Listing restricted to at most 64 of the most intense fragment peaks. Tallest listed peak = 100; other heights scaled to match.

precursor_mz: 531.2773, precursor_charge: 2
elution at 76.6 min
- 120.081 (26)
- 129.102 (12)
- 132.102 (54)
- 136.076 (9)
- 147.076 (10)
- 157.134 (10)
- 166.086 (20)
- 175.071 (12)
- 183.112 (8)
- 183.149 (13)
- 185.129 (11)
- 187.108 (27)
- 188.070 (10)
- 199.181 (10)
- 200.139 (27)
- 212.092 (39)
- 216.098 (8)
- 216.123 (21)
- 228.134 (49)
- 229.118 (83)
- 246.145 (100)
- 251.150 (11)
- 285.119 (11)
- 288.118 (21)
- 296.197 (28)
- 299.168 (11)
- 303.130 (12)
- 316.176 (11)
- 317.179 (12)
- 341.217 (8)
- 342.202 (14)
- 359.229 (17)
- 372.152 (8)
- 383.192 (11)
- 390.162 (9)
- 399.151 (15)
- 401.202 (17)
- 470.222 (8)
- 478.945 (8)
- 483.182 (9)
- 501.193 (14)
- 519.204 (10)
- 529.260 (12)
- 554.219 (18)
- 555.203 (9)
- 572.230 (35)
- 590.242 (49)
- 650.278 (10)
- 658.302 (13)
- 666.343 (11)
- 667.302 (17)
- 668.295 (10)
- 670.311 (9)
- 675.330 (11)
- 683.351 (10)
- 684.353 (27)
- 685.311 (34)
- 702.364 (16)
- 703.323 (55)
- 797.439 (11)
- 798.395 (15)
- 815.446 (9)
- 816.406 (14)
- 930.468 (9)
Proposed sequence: SSQSEALLNI
Probability: 0.99
PTMs: none
Elemental formula: C44H76N12O18
Mass error: -0.0 ppm
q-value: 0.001
Protein match: Short/branched chain specific acyl-CoA dehydrogenase, mitochondrial (ACADSB, P45954)
Residues: 35-44
Organism: Homo sapiens
Neutral mass: 1060.540 Da
Order not fixed by the main ion series: none
Marked peaks:
y(1)	132.102
a(2)	147.076
internal AL-CO	157.134
b(2)	175.071
internal AL	185.129
internal SQ	216.098
y(2)-H2O	228.134
y(2)-NH3	229.118
y(2)	246.145
b(3)-H2O	285.119
internal SEA	288.118
b(3)	303.130
y(3)-H2O	341.217
y(3)-NH3	342.202
y(3)	359.229
b(4)-H2O	372.152
b(4)	390.162
internal SEAL	401.202
b(5)-H2O	501.193
b(5)	519.204
b(6)-H2O	572.230
b(6)	590.242
a(7)	675.330
b(7)-H2O	685.311
b(7)	703.323
b(8)-H2O	798.395
b(8)	816.406

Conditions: Organism(s): Homo sapiens. Sample conditions: extract: HLA-I bound peptides (immunoprecipitation). The peptides were analyzed without enzymatic digestion. The fragmentation method was HCD, and the measurements were made on Orbitrap Fusion Lumos.